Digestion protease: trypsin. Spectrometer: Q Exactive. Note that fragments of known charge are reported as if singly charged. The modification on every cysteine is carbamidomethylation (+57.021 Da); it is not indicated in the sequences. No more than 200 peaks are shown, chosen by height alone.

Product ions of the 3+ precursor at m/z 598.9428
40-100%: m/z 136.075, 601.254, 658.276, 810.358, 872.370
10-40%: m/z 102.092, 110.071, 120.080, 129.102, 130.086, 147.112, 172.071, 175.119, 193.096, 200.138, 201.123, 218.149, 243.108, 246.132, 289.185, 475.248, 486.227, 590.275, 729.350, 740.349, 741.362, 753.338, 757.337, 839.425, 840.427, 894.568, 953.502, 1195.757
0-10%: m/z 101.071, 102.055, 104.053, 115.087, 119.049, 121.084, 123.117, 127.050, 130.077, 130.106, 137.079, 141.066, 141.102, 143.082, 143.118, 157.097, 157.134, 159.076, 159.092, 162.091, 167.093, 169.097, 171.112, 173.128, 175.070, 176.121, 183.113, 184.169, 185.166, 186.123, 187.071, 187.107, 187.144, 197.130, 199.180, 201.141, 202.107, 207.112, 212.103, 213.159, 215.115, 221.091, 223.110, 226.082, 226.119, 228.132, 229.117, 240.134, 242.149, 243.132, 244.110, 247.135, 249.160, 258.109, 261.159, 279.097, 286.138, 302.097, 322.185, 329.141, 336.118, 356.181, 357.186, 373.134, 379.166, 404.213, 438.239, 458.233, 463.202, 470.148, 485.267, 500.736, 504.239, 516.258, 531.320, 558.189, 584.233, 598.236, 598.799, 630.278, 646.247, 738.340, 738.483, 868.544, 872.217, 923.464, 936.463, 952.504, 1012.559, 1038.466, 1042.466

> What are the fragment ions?
872.370  b8
658.276  b6
810.358  y8
136.075  imm. Y
601.254  b5
590.275  y6
201.123  y2-NH3
129.102  y1-H2O
147.112  y1
753.338  y7
475.248  y5
486.227  b4
289.185  y3
193.096  GY-CO internal
200.138  y2-H2O
130.086  y1-NH3
218.149  y2
729.350  a7
757.337  b7
302.097  EN[Deamidated]G internal
258.109  ADA internal
1038.466  y10
159.076  DA-CO internal
404.213  y4
373.134  DADA internal
187.071  DA internal
143.118  LG-CO internal
357.186  b3
630.278  a6
458.233  a4
336.118  GYD internal
1042.466  b10
171.112  LG internal
102.055  imm. E
286.138  DLG internal
229.117  DL internal
143.082  AA internal
279.097  YD internal
137.079  imm. Y+i
157.097  GV internal
584.233  b5-NH3
201.141  y2-H2O+i
329.141  ADAA internal
221.091  GY internal
130.106  y1-H2O+i
115.087  AA-CO internal

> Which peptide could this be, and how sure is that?
RAEEN[Deamidated]GVDLGYDADAAK (confidence 99%)

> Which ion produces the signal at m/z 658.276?
Ion: b6. m/z: 658.276. Corresponds to the first 6 residues (RAEENG), charge 1+.